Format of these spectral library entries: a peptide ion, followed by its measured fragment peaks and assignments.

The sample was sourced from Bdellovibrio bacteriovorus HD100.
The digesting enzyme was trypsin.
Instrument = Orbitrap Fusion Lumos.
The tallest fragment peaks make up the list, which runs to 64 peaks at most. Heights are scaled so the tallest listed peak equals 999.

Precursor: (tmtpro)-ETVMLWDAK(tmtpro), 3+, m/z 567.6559
159.091 | 285 = immonium W
226.822 | 999
230.171 | 61
285.087 | 64
305.214 | 163 = tag ion
371.972 | 54
382.136 | 52
388.288 | 105
403.722 | 52 = y4-NH3^2
404.283 | 155
426.739 | 55
434.256 | 92 = b1
451.320 | 579 = y1
475.320 | 307
493.276 | 60
508.342 | 156
522.355 | 375 = y2
535.305 | 179 = b2
564.404 | 171
588.402 | 157
606.376 | 80 = a3
616.366 | 72 = b3-H2O
621.352 | 55
634.372 | 703 = b3
637.383 | 344 = y3
675.393 | 85
679.183 | 61
734.444 | 135
737.438 | 73
745.516 | 77
765.412 | 656 = b4
823.469 | 65 = y4
838.465 | 93
878.493 | 235 = b5
898.540 | 102
1162.036 | 60
1226.593 | 67
1505.323 | 58
Match probability: 99%

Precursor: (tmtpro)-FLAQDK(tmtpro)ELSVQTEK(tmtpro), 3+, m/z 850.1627
226.821 | 726
230.169 | 312
232.177 | 31
282.297 | 28
305.214 | 184 = tag ion
388.288 | 75
424.285 | 37 = a1
451.318 | 308 = y1
452.284 | 225 = b1
483.315 | 37
562.350 | 40 = y2-H2O
565.366 | 163 = b2
580.363 | 152 = y2
636.404 | 151 = b3
642.402 | 34
656.398 | 76 = b6^2
657.328 | 67
657.392 | 35
681.408 | 229 = y3
706.924 | 75
715.407 | 92
720.919 | 202 = b7^2
727.367 | 51
764.457 | 70 = b4
777.462 | 151 = b8^2
791.453 | 51 = y4-H2O
792.443 | 64 = y4-NH3
809.467 | 190 = y4
820.978 | 222 = b9^2
835.502 | 178 = y9^2
844.818 | 106
879.485 | 189 = b5
908.535 | 82 = y5
934.538 | 61 = b11^2
935.039 | 101 = b11^2 13C
939.011 | 44
985.067 | 38 = b12^2
993.068 | 69
995.560 | 171 = y6
1049.599 | 104 = b13^2
1188.671 | 118
1194.184 | 202
1196.195 | 209
1196.685 | 551
1197.688 | 999
1212.186 | 36
1238.704 | 40
1285.726 | 46
1399.807 | 52
1440.828 | 40 = b7
1515.876 | 66
2165.185 | 43
2234.245 | 57
2235.213 | 81
2238.267 | 153
2340.241 | 45
Match probability: 99%

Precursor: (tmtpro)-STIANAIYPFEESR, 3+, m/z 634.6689
120.081 | 92 = immonium F
136.075 | 188 = immonium Y
186.086 | 131 = AN internal
217.133 | 47
226.812 | 200
226.828 | 370
233.128 | 33
245.127 | 100 = y2-NH3
257.124 | 35 = ANA internal
262.150 | 155 = y2
289.695 | 39
303.692 | 50
305.214 | 82 = tag ion
339.210 | 151
373.722 | 69
374.170 | 83 = y3-NH3
382.681 | 238 = y6^2
388.288 | 46
391.193 | 91 = y3
392.247 | 48 = b1
396.232 | 70
409.240 | 93
418.298 | 47
423.237 | 70
431.751 | 291
451.319 | 143
464.213 | 53 = y7^2
465.781 | 41
475.284 | 73 = b2-H2O
493.293 | 385 = b2
503.211 | 63 = y4-NH3
520.235 | 97 = y4
522.358 | 27
547.340 | 36
578.381 | 71 = a3
588.371 | 53 = b3-H2O
606.377 | 545 = b3
618.376 | 37
661.390 | 27
662.388 | 33
667.302 | 247 = y5
677.414 | 513 = b4
724.410 | 24
726.583 | 25
732.420 | 28
746.344 | 28 = y6-H2O
747.330 | 65 = y6-NH3
763.459 | 36 = a5
764.355 | 999 = y6
791.455 | 391 = b5
831.487 | 35
834.499 | 73 = a6
862.494 | 556 = b6
868.439 | 43
909.412 | 44 = y7-H2O
910.398 | 50 = y7-NH3
927.417 | 671 = y7
975.575 | 77 = b7
1040.502 | 164 = y8
1111.547 | 41 = y9
1155.938 | 30
1225.578 | 41 = y10
1437.251 | 25
1860.677 | 24
Match probability: 99%